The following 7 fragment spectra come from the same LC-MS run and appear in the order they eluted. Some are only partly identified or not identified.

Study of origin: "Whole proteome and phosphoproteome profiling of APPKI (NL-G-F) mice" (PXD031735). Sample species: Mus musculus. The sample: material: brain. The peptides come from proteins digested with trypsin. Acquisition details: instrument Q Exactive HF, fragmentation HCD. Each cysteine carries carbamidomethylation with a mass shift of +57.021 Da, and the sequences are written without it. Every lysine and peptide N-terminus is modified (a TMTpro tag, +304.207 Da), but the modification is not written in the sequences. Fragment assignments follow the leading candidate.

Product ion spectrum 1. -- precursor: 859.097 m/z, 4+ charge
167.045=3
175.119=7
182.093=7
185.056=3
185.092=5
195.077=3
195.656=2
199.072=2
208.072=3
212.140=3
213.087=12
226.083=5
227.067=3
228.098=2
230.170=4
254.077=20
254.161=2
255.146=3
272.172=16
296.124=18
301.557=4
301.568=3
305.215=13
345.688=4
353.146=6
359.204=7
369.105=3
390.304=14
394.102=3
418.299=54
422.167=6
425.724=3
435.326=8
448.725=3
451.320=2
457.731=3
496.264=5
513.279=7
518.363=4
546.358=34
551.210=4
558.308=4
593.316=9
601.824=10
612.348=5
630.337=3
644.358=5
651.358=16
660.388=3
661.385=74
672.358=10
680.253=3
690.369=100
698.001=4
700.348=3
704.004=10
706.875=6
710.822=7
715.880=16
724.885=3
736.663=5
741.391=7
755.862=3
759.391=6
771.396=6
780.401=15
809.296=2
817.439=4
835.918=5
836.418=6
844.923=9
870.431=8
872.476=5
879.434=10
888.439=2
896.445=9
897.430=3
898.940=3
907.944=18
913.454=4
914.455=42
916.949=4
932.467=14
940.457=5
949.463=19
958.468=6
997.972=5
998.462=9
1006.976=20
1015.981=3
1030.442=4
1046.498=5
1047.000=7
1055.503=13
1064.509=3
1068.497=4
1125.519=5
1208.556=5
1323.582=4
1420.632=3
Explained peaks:
175.12: y1
185.09: int. SP
213.09: int. DP
254.16: y2-H2O
255.15: y2-NH3
272.17: y2
305.22: cleaved tag
345.69: y6++
359.20: y3
390.30: a1
394.10: int. PDT(+79.97)
418.30: b1
496.26: y4
518.36: a2
546.36: b2
558.31: y10-H3PO4++
593.32: y5
601.82: y11-H3PO4++
644.36: b3-NH3
651.36: y12-H3PO4++
661.39: b3
672.36: y6-H2O
690.37: y6
700.35: y12++
715.88: y13-H3PO4++
755.86: y13-H2O++
759.39: y7-H3PO4
780.40: y14-H3PO4++
817.44: b5-H3PO4
844.92: y15-H3PO4++
872.48: y8-H3PO4
932.47: b6-H3PO4
1030.44: b6
First choice: LQDSS(+79.97)DPDT(+79.97)GS(+79.97)EEEVSSRLS(+79.97)PPHSPR
Certainty: low, 60%
Could also be: LQDS(+79.97)SDPDT(+79.97)GS(+79.97)EEEVSSRLS(+79.97)PPHSPR - low, 40%
Positional isomers that this scan does not fully resolve.
Protein: Rho guanine nucleotide exchange factor 2 (Arhgef2, Q60875)

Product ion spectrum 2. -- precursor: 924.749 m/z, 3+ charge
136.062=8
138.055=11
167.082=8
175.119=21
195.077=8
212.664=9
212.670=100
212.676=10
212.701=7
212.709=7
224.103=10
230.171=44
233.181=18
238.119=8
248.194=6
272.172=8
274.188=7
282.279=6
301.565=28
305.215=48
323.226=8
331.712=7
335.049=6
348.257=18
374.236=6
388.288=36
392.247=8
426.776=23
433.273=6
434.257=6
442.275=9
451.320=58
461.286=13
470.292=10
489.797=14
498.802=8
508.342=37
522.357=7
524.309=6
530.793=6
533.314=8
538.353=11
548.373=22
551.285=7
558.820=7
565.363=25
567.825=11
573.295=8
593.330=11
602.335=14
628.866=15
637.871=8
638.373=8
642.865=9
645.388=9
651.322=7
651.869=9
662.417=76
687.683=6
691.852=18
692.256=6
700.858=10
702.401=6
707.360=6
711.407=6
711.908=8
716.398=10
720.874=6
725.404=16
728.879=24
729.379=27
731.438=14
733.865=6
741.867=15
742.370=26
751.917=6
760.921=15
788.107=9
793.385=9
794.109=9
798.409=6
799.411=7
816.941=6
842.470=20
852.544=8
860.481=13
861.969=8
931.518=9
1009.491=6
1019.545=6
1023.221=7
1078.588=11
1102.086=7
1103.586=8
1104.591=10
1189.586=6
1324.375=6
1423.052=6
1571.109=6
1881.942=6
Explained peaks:
305.22: cleaved tag
331.71: y4++
426.78: b2++
451.32: y1
461.29: b3-H3PO4++
489.80: b4-H3PO4++
508.34: y2
533.31: b5-H3PO4++
565.36: y3
573.30: b5-H2O++
645.39: y4-NH3
662.42: y4
731.44: y5-H3PO4
852.54: b2
860.48: y6-H3PO4
931.52: y7-H3PO4
1019.55: b3
1078.59: y8-H3PO4
First choice: KDS(+79.97)GSS(+79.97)S(+79.97)VFAES(+79.97)PGGK
Certainty: low, 40%
Could also be: KDS(+79.97)GS(+79.97)SS(+79.97)VFAES(+79.97)PGGK - very low, 30%; KDS(+79.97)GS(+79.97)S(+79.97)SVFAES(+79.97)PGGK - very low, 20%
Positional isomers that this scan does not fully resolve.
Protein: SRC kinase signaling inhibitor 1 (Srcin1, Q9QWI6)

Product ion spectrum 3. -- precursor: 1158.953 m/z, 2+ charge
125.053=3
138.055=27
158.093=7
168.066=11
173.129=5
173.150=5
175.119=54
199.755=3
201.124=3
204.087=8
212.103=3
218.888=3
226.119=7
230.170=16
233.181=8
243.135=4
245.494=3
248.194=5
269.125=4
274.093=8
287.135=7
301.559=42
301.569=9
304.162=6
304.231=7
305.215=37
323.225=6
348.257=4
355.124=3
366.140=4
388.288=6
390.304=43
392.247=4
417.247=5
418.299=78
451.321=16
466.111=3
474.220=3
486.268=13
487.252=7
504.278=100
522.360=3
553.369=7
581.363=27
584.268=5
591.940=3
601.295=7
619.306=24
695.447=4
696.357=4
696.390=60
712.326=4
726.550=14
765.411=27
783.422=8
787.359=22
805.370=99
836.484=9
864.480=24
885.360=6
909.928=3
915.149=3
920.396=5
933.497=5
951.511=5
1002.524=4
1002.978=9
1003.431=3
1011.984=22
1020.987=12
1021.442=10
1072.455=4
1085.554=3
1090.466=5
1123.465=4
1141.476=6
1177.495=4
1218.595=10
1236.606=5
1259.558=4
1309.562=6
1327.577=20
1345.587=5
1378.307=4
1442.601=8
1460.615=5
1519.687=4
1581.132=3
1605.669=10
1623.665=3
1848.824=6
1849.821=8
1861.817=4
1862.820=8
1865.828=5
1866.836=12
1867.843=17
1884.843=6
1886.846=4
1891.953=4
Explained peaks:
158.09: y1-NH3
173.13: int. SL-CO
175.12: y1
201.12: int. SL
243.14: int. LE
287.14: y2-NH3
304.16: y2
305.22: cleaved tag
390.30: a1
417.25: y3
418.30: b1
486.27: y4-H2O
487.25: y4-NH3
504.28: y4
553.37: a2
581.36: b2
601.30: y5-H2O
619.31: y5
696.39: b3
765.41: b4-H3PO4
787.36: y7-H2O
805.37: y7
864.48: b5-H3PO4
920.40: y8
1003.43: y9-H2O
1021.44: y9
1090.47: y10-H3PO4
First choice: LYDS(+79.97)VS(+79.97)S(+79.97)TDGEDSLER
Certainty: low, 40%
Could also be: LYDSVS(+79.97)S(+79.97)T(+79.97)DGEDSLER - very low, 35%; something unlisted - very low, 25%
Positional isomers that this scan does not fully resolve.

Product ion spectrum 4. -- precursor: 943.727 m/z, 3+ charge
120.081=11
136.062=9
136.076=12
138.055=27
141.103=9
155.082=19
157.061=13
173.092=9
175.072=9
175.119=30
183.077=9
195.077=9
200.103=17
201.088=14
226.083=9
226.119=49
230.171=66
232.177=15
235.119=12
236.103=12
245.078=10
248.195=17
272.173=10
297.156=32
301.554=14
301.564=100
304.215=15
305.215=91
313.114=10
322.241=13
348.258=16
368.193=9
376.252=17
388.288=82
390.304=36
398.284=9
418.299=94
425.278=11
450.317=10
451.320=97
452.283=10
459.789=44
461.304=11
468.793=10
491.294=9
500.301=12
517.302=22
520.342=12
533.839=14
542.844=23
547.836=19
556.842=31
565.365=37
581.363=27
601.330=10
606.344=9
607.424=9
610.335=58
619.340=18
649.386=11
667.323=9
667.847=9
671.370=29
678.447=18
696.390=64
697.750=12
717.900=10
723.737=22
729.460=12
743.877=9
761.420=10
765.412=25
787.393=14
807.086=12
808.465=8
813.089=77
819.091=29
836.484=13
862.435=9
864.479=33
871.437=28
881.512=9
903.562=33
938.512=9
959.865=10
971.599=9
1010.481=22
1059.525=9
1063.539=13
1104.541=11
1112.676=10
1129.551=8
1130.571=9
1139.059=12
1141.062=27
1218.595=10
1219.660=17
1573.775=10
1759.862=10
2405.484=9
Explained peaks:
136.08: immonium Y
304.22: y2++
305.22: cleaved tag
390.30: a1
418.30: b1
425.28: y4++
451.32: y1
459.79: y5-H3PO4++
517.30: y6-H3PO4++
581.36: b2
607.42: y2
610.34: y8-H3PO4++
667.85: y9-H3PO4++
696.39: b3
765.41: b4-H3PO4
864.48: b5-H3PO4
1219.66: y8-H3PO4
First choice: LYDS(+79.97)VS(+79.97)S(+79.97)TDGEDS(+79.97)LERK
Certainty: very low, 35%
Could also be: LYDS(+79.97)VSS(+79.97)T(+79.97)DGEDS(+79.97)LERK - very low, 30%; LYDS(+79.97)VS(+79.97)ST(+79.97)DGEDS(+79.97)LERK - very low, 25%; LYDSVS(+79.97)S(+79.97)T(+79.97)DGEDS(+79.97)LERK - very low, 10%
Positional isomers that this scan does not fully resolve.
Protein: Neurabin-1 (Ppp1r9a, H3BJD6)

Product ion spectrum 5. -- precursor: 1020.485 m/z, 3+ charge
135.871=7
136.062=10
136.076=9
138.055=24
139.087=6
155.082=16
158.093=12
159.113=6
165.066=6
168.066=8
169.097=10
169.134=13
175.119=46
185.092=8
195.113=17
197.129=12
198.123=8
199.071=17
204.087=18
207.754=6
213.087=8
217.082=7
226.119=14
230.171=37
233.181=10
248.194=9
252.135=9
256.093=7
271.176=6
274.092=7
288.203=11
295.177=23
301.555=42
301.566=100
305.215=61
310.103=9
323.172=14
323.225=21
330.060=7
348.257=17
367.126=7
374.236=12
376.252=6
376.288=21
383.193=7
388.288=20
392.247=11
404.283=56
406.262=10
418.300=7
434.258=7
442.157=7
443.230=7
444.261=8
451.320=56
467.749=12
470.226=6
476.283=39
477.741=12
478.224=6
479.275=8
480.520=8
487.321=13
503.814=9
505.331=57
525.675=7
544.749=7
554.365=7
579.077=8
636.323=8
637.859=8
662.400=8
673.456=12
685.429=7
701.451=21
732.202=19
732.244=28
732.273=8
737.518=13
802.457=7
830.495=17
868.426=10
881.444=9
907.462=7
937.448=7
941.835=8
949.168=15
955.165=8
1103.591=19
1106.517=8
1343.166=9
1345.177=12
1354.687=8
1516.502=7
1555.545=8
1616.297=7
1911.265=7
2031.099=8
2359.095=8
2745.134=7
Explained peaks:
158.09: y1-NH3
175.12: y1
271.18: y2-NH3
288.20: y2
305.22: cleaved tag
376.29: a1
383.19: int. PVEG
404.28: b1
470.23: int. PVEGS
476.28: y4
487.32: b2-H2O
505.33: b2
673.46: a4
701.45: b4
830.50: b5
1103.59: b8
First choice: VTPVEGSEIGS(+79.97)ETLSVS(+79.97)SSRDSTLR selected as M+2
Certainty: very low, 5%
Could also be: VTPVEGSEIGSETLS(+79.97)VS(+79.97)SSRDSTLR selected as M+2 - very low, 5%; VTPVEGSEIGSETLS(+79.97)VSS(+79.97)SRDSTLR selected as M+2 - very low, 5%; VTPVEGSEIGS(+79.97)ETLSVSS(+79.97)SRDSTLR selected as M+2 - very low, 5%; something unlisted - moderate, 80%
Positional isomers that this scan does not fully resolve.

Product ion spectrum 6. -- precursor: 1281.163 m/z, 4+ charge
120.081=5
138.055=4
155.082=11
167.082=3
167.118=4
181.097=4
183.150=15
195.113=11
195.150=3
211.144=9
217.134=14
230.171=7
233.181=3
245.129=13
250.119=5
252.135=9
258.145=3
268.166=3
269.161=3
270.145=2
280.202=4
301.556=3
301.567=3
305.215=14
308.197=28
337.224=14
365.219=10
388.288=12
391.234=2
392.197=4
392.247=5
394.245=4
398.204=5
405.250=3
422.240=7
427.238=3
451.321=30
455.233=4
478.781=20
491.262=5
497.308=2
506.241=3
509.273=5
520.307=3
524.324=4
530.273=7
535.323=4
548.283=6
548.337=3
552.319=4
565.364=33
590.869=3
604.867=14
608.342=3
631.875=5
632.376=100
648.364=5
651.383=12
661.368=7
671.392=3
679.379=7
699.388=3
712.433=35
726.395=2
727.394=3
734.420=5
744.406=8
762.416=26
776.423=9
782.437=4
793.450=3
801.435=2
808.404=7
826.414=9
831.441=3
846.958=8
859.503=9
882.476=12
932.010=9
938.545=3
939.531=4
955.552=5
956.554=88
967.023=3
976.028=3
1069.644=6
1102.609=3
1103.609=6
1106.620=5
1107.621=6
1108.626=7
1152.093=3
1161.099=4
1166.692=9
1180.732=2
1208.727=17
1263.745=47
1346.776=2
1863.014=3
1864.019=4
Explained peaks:
120.08: immonium F
155.08: int. PG
167.12: int. PP-CO
183.15: int. IP-CO
195.11: int. PP
211.14: int. IP
217.13: int. PF-CO
245.13: int. PF
252.14: int. PGP
258.15: int. AVS
268.17: int. IPG
270.15: int. PTA
305.22: cleaved tag
308.20: int. PPL
365.22: int. IPGP
392.20: int. PFF
392.25: b1
405.25: int. PPLP
422.24: int. PGPLG
451.32: y1
455.23: int. LM(+15.99)PP
478.78: y5++
506.24: int. PFFN
509.27: int. PGPLGS
520.31: b2
535.32: y6++
548.34: y2-NH3
552.32: int. PPLPF
565.36: y2
604.87: b5++
632.38: y8++
648.36: b3
699.39: int. PPLPFF
712.43: y3
776.42: b4
782.44: b8++
846.96: b9++
859.50: y4
882.48: b10++
932.01: b11++
939.53: y5-NH3
956.55: y5
1069.64: y6
1161.10: b16-H3PO4++
1166.69: y7
1180.73: a5
1208.73: b5
1263.75: y8
1346.78: y9-CH4SO
1863.01: b11
1864.02: b11 isotope
First choice: SQQQKPEEEAVSSSQS(+79.97)PTATEIPGPLGSGLM(+15.99)PPLPFFNK selected as M+2
Certainty: low, 45%
Could also be: SQQQKPEEEAVSSS(+79.97)QSPTATEIPGPLGSGLM(+15.99)PPLPFFNK selected as M+2 - very low, 15%; SQQQKPEEEAVSS(+79.97)SQSPTATEIPGPLGSGLM(+15.99)PPLPFFNK selected as M+2 - very low, 15%; SQQQKPEEEAVS(+79.97)SSQSPTATEIPGPLGSGLM(+15.99)PPLPFFNK selected as M+2 - very low, 10%; something unlisted - very low, 15%
Positional isomers that this scan does not fully resolve.

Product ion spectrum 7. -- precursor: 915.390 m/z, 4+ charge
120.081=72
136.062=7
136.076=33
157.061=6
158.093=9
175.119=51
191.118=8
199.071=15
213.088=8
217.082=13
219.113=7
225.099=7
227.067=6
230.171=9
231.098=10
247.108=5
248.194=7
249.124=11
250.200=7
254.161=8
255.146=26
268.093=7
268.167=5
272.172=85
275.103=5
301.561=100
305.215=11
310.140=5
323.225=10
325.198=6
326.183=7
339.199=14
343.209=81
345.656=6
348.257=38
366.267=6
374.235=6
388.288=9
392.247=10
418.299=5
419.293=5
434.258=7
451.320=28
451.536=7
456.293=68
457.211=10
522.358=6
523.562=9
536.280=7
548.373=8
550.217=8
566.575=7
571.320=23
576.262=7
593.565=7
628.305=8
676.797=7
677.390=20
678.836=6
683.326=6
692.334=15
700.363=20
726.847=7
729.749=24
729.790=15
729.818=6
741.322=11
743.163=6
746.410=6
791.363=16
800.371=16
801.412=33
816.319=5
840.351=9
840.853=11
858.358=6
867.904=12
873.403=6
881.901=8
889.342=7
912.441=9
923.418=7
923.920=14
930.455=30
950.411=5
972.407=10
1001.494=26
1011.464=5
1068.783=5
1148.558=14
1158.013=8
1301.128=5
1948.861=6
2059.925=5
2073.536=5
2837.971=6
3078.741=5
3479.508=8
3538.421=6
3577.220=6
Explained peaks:
120.08: immonium F
136.08: immonium Y
158.09: y1-NH3
175.12: y1
191.12: int. FA-CO
199.07: int. TD-H2O
213.09: int. ET-H2O
217.08: int. TD
219.11: int. FA
225.10: int. HS
231.10: int. ET
249.12: int. TF
254.16: y2-H2O
255.15: y2-NH3
272.17: y2
305.22: cleaved tag
325.20: y3-H2O
326.18: y3-NH3
339.20: b3++
343.21: y3
456.29: y4
571.32: y5
576.26: b7-H3PO4++
676.80: b9-H3PO4++
677.39: b3
700.36: y6
741.32: b10-H3PO4++
746.41: b4-H3PO4
791.36: y14-NH3++
801.41: y7
889.34: b12-H2O++
912.44: y8-H2O
923.42: y16-NH3++
923.92: y16-NH3++ isotope
930.46: y8
1001.49: y9
1148.56: y10
First choice: RTDS(+79.97)T(+79.97)HSSNESEYTFSSEFAETEDIAPR selected as M+1
Certainty: very low, 25%
Could also be: RTDS(+79.97)THS(+79.97)SNESEYTFSSEFAETEDIAPR selected as M+1 - very low, 20%; RTDST(+79.97)HS(+79.97)SNESEYTFSSEFAETEDIAPR selected as M+1 - very low, 15%; RTDS(+79.97)THSS(+79.97)NESEYTFSSEFAETEDIAPR selected as M+1 - very low, 10%; something unlisted - very low, 30%
Positional isomers that this scan does not fully resolve.